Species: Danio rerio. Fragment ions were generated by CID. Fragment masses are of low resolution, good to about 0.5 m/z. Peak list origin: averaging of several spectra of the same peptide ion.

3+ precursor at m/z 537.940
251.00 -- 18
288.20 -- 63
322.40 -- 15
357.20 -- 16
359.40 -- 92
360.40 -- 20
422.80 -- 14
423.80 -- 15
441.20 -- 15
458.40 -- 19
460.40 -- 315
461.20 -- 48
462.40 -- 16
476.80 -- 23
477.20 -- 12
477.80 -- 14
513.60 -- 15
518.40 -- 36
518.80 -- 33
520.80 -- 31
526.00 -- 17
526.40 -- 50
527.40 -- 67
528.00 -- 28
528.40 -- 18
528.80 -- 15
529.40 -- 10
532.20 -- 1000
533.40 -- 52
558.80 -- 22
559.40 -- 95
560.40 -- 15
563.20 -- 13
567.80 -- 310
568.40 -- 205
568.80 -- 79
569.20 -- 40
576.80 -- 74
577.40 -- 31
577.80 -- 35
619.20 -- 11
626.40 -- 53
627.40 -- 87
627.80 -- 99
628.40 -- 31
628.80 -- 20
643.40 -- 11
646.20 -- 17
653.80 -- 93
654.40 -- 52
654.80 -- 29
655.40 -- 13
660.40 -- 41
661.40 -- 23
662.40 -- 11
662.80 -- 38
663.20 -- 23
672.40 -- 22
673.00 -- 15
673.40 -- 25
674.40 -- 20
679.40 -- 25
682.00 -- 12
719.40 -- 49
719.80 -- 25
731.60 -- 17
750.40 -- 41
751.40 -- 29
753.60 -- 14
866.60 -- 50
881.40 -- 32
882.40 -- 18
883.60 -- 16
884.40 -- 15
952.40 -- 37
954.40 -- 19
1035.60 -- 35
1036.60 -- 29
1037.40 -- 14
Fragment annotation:
m/z 288.20: y2+
m/z 359.40: y3+
m/z 460.40: y4+
m/z 559.40: y5+
m/z 660.40: y6+
m/z 679.40: b6+
m/z 750.40: b7+
m/z 881.40: b8+
m/z 952.40: b9+
m/z 476.80: b9++
m/z 527.40: b10++
m/z 576.80: b11++
m/z 627.40: b12++
m/z 662.80: b13++
m/z 719.40: b14++
m/z 567.80: b11-H2O++
m/z 653.80: b13-H2O++
m/z 532.20: precursor-H2O+++
m/z 360.40: y3+ 13C
m/z 461.20: y4+ 13C
m/z 560.40: y5+ 13C
m/z 882.40: b8+ 13C
Sequence: YSAEEVAMATVTALR
Reliability: 0.99
PTMs: none
Calculated monoisotopic mass: 1610.7974 Da
Share of listed intensity explained: 61%
Bonds covered: 9 of 14